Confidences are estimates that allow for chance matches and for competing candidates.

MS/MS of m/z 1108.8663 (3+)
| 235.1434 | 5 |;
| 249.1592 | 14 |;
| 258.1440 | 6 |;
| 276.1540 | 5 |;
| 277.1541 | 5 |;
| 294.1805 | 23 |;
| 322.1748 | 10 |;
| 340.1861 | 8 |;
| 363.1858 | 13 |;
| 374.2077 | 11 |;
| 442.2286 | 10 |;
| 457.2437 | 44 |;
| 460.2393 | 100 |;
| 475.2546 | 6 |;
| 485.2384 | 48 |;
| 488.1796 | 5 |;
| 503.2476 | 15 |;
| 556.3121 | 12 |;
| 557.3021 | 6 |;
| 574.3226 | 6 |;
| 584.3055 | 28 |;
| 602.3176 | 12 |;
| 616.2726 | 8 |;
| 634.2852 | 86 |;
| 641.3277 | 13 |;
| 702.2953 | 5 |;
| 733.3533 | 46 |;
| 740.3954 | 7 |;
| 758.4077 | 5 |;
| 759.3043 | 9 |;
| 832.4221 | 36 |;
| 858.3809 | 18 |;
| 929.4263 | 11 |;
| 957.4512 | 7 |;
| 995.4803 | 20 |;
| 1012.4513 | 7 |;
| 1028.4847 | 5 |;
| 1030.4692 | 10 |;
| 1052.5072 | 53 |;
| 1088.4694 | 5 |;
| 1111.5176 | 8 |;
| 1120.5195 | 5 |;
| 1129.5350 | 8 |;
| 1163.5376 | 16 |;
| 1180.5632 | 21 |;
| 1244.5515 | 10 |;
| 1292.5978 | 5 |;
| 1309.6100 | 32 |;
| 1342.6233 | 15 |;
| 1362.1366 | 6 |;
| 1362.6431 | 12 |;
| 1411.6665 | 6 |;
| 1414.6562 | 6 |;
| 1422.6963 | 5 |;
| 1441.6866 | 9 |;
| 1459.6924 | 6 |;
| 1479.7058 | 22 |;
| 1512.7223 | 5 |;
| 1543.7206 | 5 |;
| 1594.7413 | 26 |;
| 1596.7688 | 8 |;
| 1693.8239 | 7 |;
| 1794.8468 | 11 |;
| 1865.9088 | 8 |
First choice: EPLYVGVDDDKEVATVDGLEQGYVVC(+71.04)PSEK, 0.90
Modifications: propionamide on C26
Intensity explained: 78%
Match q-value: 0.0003
Ion assignments:
| m/z | ion |
|---|---|
| 460.2393 | y4 |
| 634.2852 | y5 |
| 1052.5072 | y9 |
| 485.2384 | b4-H2O |
| 733.3533 | y6 |
| 832.4221 | y7 |
| 1309.6100 | y11 |
| 584.3055 | b5-H2O |
| 1594.7413 | y14 |
| 1479.7058 | y13 |
| 1180.5632 | y10 |
| 995.4803 | y8 |
| 1163.5376 | y10-NH3 |
| 503.2476 | b4 |
| 1342.6233 | b12-H2O |
| 249.1592 | LY-CO internal |
| 641.3277 | b6-H2O |
| 363.1858 | y3 |
| 1362.6431 | y25²⁺ M+1 |
| 602.3176 | b5 |
| 1794.8468 | y16 |
| 374.2077 | PLY internal |
| 322.1748 | b3-H2O |
| 442.2286 | y4-H2O |
| 1441.6866 | b13-H2O |
| 340.1861 | b3 |
| 616.2726 | y5-H2O |
| 1865.9088 | y17 |
| 1693.8239 | y15 |
| 740.3954 | b7-H2O |
| 1459.6924 | b13 |
| 574.3226 | a5 |
| 475.2546 | a4 |
| 1411.6665 | y26²⁺ |
| 258.1440 | y2-H2O |
| 1362.1366 | y25²⁺ |
| 1422.6963 | y12 |
| 277.1541 | LY internal |
| 1512.7223 | b14-H2O |
| 488.1796 | C(+71.04)PSE internal |
| 758.4077 | b7 |
| 276.1540 | y2 |

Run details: Sample organism: Mus musculus. Sample conditions: strain: Pkd1 flox/flox; Pax8rtTA; TetOCre; material: primary kidney cell culture; extract: anti-Anks3 immunoprecipitate, 75 kDa gel band. The peptides come from proteins digested with trypsin. Source instrument: Q Exactive Plus.